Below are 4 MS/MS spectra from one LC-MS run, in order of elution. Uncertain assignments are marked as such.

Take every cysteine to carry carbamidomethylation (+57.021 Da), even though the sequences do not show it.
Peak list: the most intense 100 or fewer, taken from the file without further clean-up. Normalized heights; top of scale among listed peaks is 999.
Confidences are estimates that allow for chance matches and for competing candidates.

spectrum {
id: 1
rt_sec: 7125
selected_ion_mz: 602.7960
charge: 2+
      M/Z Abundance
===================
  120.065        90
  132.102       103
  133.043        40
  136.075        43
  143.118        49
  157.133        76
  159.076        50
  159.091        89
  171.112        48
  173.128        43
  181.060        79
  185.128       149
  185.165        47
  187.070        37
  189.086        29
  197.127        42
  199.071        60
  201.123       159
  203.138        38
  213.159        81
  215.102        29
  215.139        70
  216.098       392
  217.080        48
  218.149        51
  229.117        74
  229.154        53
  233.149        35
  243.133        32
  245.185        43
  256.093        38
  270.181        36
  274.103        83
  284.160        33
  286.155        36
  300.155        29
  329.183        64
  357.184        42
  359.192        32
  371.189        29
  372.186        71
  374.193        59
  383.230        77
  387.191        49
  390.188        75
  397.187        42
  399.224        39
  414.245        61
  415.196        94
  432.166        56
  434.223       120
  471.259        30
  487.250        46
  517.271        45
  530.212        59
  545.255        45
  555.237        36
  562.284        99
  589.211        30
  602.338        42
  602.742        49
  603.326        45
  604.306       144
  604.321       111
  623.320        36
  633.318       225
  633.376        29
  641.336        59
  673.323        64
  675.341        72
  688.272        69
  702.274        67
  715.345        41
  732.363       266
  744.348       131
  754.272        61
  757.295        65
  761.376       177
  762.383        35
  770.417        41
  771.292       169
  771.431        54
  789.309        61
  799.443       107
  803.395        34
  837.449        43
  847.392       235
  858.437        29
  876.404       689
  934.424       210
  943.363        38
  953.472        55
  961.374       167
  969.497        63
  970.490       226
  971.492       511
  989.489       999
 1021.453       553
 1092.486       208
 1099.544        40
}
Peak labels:
mz,ion
218.149,y2 +AK
434.223,y4 +SE
562.284,y5 +Q
633.318,y6 +A
761.376,y7 +Q
876.404,y8 +D
989.489,y9 +L
216.098,b2 +SQ
329.183,b3 +L
201.123,y2-NH3
545.255,y5-NH3
744.348,y7-NH3
372.186,y7-H2O²⁺
1099.544,y10-H2O
199.071,b2-NH3
555.237,b5-NH3
415.196,internal QAQS
762.383,y7 M+1
Top candidate: SQLDQAQSEAK - very strong
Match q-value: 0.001
Measured neutral mass: 1203.577 Da
Termini: one end was not made by the enzyme

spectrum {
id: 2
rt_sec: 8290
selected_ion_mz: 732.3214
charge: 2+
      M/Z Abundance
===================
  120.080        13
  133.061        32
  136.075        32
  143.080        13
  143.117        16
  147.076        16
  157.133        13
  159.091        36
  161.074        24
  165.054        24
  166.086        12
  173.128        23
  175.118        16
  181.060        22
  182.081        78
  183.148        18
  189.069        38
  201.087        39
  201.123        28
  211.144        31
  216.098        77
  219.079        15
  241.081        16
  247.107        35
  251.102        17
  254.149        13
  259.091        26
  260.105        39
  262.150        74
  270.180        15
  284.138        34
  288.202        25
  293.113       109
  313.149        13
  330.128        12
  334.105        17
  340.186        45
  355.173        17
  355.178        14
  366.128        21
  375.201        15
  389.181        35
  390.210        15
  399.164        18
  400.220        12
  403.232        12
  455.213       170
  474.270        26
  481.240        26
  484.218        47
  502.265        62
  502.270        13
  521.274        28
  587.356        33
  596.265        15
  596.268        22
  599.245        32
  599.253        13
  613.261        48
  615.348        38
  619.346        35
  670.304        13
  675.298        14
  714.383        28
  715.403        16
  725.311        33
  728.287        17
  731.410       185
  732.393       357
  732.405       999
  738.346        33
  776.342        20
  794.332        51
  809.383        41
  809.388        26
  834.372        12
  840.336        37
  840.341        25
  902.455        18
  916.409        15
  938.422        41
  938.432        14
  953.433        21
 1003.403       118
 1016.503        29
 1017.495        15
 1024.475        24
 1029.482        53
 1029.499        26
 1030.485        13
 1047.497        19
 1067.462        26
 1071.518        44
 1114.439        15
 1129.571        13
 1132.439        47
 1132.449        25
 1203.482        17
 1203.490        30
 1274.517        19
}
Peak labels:
mz,ion
182.081,y1 +Y
794.332,y6
216.098,b2 +SQ
313.149,b3 +P
670.304,b6 +IED
953.433,b8 +PW
1024.475,b9 +A
293.113,y2-H2O
136.075,Y immonium
159.091,W immonium
Top candidate: SQPIEDPWAEEY - very strong
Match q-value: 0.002
Measured neutral mass: 1462.628 Da
Termini: one end was not made by the enzyme

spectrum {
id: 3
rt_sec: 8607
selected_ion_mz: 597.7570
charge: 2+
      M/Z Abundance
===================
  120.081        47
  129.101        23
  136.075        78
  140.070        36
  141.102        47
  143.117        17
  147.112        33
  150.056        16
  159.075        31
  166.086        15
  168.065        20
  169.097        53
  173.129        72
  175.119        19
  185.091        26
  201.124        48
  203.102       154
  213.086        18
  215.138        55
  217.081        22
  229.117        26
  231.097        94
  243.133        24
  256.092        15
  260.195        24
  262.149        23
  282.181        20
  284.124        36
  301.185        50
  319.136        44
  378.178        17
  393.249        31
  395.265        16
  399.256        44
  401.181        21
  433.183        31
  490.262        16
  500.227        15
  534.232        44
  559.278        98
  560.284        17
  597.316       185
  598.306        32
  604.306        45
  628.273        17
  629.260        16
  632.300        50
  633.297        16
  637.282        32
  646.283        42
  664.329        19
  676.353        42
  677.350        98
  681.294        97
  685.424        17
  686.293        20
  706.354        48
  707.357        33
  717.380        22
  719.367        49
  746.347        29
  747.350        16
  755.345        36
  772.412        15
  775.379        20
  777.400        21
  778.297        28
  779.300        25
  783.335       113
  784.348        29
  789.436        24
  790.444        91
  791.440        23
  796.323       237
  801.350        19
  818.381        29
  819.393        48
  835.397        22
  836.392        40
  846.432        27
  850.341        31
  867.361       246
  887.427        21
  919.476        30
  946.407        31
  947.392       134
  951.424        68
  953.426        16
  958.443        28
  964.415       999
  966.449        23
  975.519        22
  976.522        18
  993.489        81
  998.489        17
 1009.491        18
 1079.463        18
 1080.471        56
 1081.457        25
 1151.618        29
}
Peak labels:
mz,ion
319.136,y2 +HY
433.183,y3 +N
534.232,y4 +T
681.294,y5 +F
796.323,y6 +D
867.361,y7 +A
964.415,y8 +P
231.097,b2 +TE
778.297,y6-H2O
850.341,y7-NH3
946.407,y8-H2O
947.392,y8-NH3
213.086,b2-H2O
203.102,a2
141.102,internal PA-CO
169.097,internal PA
284.124,internal PAD
646.283,internal PADFTN
120.081,F immonium
136.075,Y immonium
779.300,y6-H2O M+1
Top candidate: TEPADFTNHY - very strong
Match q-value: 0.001
Measured neutral mass: 1193.499 Da
Termini: one end was not made by the enzyme

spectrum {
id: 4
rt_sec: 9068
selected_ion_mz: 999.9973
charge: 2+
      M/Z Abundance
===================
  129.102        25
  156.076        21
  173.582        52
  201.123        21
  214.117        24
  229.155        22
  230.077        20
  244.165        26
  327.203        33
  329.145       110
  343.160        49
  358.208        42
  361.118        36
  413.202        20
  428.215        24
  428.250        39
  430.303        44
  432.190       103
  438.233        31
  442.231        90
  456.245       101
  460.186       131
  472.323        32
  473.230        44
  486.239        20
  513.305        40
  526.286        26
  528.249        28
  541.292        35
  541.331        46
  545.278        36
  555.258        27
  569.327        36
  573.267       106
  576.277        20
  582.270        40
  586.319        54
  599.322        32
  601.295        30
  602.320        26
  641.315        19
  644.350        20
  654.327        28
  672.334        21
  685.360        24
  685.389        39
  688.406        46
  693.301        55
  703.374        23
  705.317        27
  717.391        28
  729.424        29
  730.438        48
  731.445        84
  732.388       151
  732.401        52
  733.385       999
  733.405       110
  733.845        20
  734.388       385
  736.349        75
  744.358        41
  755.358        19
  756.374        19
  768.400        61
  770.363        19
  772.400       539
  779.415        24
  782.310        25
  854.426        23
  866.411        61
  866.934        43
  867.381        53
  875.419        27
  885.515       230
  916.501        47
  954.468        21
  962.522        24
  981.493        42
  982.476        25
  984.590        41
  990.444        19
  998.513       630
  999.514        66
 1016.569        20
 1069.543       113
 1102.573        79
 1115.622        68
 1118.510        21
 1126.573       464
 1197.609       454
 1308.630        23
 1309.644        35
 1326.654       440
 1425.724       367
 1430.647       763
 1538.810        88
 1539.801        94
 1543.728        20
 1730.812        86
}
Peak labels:
mz,ion
576.277,y6
705.317,y7 +E
875.419,y9 +AV
990.444,y10 +D
1118.510,y11 +Q
1430.647,y14 +PSQ
1543.728,y15 +I
343.160,b4
456.245,b5 +L
569.327,b6 +I
438.233,b5-H2O
428.250,a5
541.331,a6
Top candidate: GIGDLIPSQQDAVEAASDGR - very weak
Measured neutral mass: 1997.980 Da

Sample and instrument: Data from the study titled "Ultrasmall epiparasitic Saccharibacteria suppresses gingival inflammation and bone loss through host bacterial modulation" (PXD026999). Origin (species): Schaalia odontolytica. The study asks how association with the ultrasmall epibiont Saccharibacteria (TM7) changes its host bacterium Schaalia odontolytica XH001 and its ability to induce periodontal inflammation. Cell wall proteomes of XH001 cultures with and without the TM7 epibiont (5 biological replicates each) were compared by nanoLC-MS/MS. Cells grown 24 h in BHI; SDS boiling, freeze-thaw and washes to purify cell walls; mutanolysin release of cell wall proteins; FASP trypsin digestion; C18 cleanup; nanoLC-MS/MS on Orbitrap Fusion. Conditions of this sample: material: cell wall; medium: brain heart infusion (BHI) broth; time: 24 h growth; extract: mutanolysin-released cell wall proteins. The proteins had been digested by trypsin. Recorded on Orbitrap Fusion.